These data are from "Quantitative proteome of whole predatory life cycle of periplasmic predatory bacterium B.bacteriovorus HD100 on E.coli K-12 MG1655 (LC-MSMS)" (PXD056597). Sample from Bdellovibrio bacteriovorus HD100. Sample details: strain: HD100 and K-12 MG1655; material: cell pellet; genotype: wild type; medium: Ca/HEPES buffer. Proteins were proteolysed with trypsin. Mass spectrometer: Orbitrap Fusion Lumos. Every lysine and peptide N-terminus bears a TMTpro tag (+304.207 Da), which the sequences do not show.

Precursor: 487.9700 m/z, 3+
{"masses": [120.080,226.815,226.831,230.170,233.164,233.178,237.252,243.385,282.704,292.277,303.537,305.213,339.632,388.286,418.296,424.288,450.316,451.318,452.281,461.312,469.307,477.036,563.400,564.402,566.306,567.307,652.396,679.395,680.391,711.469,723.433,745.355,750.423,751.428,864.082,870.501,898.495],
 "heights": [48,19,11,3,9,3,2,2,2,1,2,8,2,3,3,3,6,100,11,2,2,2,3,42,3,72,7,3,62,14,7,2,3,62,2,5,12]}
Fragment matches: {"y1": 451.318, "b2": 567.307, "b3": 680.391, "b4": 751.428, "F immonium": 120.080, "y2": 564.402, "y3": 711.469, "b5": 898.495, "b1": 452.281, "tag ion": 305.213, "a4": 723.433, "a3": 652.396, "a5": 870.501, "a1": 424.288, "y2^2": 282.704}
Hits:
#1 FDLAFIK (99%)
Mods: only the fixed ones
Elemental formula: C59[13C]14H114N10[15N]4O16
Precursor error: -0.5 ppm
Intensity explained: 84%
Cleavages seen: 6 of 6
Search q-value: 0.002
Protein: Succinate--CoA ligase [ADP-forming] subunit beta (sucC, Q6MGW1)
Location: 248-254
Stretches of unproven order: none